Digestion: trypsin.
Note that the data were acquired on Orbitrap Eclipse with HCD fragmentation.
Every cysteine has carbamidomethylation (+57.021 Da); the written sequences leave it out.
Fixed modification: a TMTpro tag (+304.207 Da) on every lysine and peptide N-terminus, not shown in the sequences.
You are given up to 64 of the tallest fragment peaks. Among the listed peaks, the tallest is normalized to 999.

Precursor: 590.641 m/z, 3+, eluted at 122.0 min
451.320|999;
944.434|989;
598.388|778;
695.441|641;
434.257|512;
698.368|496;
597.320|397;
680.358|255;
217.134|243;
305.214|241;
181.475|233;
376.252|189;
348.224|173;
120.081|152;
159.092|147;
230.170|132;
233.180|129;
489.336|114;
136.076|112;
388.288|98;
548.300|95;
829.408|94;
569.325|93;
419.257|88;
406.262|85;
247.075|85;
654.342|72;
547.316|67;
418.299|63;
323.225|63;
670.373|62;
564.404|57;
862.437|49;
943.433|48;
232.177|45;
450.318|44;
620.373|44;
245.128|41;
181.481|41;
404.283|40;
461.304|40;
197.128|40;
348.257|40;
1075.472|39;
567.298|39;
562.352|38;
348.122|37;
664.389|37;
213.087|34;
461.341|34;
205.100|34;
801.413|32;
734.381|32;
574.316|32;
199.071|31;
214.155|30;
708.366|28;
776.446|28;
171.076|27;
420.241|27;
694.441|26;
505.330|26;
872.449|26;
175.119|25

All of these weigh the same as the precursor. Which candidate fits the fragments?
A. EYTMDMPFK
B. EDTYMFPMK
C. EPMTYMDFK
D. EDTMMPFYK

A fits best. b and y ions matched to peaks: 10 for A, 3 for B, 3 for C and 2 for D.

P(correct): 99%
What each peak is: 120.081: imm F | 136.076: imm Y | 217.134: internal PF-CO | 245.128: internal PF | 247.075: internal MD | 305.214: intact tag | 348.122: internal TMD | 348.224: y3++ | 406.262: a1+ | 434.257: b1+ | 451.320: y1+ | 569.325: a2+ | 597.320: b2+ | 598.388: y2+ | 670.373: a3+ | 680.358: b3-H2O+ | 695.441: y3+ | 698.368: b3+ | 801.413: a4+ | 829.408: b4+ | 944.434: b5+ | 1075.472: b6+